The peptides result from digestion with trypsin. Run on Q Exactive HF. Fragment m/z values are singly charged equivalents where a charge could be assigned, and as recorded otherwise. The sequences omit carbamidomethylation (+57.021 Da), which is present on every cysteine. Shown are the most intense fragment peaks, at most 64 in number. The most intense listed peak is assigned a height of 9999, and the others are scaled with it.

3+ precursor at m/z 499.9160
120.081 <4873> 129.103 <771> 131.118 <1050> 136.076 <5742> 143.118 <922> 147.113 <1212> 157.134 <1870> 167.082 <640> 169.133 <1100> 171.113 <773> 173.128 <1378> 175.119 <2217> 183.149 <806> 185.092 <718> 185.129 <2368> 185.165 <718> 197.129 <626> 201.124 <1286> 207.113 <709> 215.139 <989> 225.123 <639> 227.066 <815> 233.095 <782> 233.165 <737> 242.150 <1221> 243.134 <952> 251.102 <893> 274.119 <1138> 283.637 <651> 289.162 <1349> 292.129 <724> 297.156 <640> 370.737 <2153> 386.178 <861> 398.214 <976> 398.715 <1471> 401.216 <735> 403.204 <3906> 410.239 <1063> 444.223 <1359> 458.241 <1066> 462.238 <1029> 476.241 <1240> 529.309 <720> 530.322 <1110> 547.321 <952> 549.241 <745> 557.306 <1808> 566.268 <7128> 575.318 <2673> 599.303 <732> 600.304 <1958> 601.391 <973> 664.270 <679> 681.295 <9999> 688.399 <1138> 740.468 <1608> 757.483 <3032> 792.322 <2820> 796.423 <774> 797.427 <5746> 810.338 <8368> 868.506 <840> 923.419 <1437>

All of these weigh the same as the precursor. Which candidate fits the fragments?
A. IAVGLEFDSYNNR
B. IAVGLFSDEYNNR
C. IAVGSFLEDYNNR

C. Match counts for b and y ions: 6 for A, 8 for B and 11 for C.

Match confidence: confident, 99%
Matched peaks:
| m/z | ion |
|---|---|
| 120.081 | imm. F |
| 136.076 | imm. Y |
| 143.118 | int AV-CO |
| 157.134 | a2 |
| 171.113 | int AV |
| 175.119 | y1 |
| 185.129 | b2 |
| 215.139 | int LE-CO |
| 225.123 | int LE-H2O |
| 243.134 | int LE |
| 274.119 | int GSF-H2O |
| 283.637 | y4(2+) |
| 289.162 | y2 |
| 292.129 | int GSF |
| 386.178 | y3-NH3 |
| 403.204 | y3 |
| 410.239 | b5-H2O |
| 547.321 | a6 |
| 549.241 | y4-NH3 |
| 557.306 | b6-H2O |
| 566.268 | y4 |
| 575.318 | b6 |
| 664.270 | y5-NH3 |
| 681.295 | y5 |
| 688.399 | b7 |
| 792.322 | y6-H2O |
| 810.338 | y6 |
| 923.419 | y7 |